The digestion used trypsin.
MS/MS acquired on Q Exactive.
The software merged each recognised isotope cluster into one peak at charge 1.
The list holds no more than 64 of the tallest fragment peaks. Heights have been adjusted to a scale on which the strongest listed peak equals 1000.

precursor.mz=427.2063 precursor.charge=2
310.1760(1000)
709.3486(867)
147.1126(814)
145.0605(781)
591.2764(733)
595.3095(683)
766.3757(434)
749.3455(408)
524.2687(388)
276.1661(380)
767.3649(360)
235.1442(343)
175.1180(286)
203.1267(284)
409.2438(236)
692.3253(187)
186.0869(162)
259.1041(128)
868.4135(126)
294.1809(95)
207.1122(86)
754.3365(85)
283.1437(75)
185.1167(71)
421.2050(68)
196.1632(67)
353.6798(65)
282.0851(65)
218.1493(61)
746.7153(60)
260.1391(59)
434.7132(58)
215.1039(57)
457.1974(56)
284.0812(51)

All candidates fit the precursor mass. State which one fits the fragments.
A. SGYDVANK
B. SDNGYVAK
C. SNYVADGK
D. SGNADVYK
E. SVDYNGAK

D.

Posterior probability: 99%
Fragment ions: y2 = 310.1760 | y6 = 709.3486 | y1 = 147.1126 | b2 = 145.0605 | y5 = 595.3095 | y7 = 766.3757 | y7-NH3 = 749.3455 | y4 = 524.2687 | y3 = 409.2438 | y6-NH3 = 692.3253 | internal-NA = 186.0869 | b3 = 259.1041 | internal-DV = 215.1039